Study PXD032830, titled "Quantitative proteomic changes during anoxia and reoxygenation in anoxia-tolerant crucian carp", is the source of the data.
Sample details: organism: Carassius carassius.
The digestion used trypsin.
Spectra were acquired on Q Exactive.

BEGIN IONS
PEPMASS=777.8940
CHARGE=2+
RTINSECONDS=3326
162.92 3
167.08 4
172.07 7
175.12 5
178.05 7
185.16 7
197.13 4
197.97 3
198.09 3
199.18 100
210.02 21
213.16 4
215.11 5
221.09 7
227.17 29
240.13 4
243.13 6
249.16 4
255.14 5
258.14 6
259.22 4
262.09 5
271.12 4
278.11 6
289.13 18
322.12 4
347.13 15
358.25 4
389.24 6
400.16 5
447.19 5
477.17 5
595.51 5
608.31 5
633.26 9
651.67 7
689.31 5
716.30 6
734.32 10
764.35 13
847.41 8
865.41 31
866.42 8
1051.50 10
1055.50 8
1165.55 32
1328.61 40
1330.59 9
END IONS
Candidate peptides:
1. IIYGGSVTGGTC[Carbamidomethyl]KEL (prob. 90%)
PTMs: carbamidomethylation on C12; Chemical formula: C67H111N17O23S; Explained intensity: 60%; Observed mass: 1553.773 Da; Termini: one end was not made by the enzyme; Order not shown by the fragments: S6-V7, G9-C12, K13-L15
Ions assigned: 199.18 a2, 1328.61 y13, 1165.55 y12, 865.41 y8, 227.17 b2, 289.13 int(C[Carbamidomethyl]K), 764.35 y7, 1051.50 y10, 221.09 int(YG), 389.24 y3, 258.14 int(KE), 278.11 int(YGG), 243.13 y2-H2O, 262.09 int(TC[Carbamidomethyl]), 240.13 int(KE-H2O)